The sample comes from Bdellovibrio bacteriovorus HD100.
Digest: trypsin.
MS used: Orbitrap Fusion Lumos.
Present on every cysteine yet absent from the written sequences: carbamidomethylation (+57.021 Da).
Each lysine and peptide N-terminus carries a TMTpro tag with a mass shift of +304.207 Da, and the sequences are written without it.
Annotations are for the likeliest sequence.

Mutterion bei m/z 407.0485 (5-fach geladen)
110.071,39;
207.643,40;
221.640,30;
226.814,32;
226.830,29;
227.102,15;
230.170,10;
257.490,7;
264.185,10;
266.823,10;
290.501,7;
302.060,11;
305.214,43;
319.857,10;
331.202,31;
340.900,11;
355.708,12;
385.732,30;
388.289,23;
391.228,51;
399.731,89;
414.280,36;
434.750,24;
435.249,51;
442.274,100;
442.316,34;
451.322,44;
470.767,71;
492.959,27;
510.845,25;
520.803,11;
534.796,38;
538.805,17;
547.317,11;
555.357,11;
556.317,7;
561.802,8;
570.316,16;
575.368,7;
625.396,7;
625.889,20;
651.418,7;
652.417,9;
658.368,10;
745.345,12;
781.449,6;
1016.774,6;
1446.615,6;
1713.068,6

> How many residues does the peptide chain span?
9 residues in total.

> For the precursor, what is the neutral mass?
Multiplying (m/z − 1.00728) by 5 gives a neutral mass of 2030.206 Da.

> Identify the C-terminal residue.
Lysine (K)

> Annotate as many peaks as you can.
451.322 -> y1 | 442.316 -> y2++ | 510.845 -> y3++ | 340.900 -> y3+++ | 575.368 -> y4++ | 625.889 -> y5++ | 492.959 -> y7+++ | 442.274 -> b1 | 221.640 -> b1++ | 555.357 -> b2 | 652.417 -> b3 | 781.449 -> b4 | 391.228 -> b4++ | 414.280 -> a1 | 110.071 -> imm. H | 305.214 -> tag ion

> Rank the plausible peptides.
HLPETEHKK
Est. probability: 99%

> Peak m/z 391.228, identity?
The peak at m/z 391.228 is b4++: the first 4 residues (HLPE), charge 2+.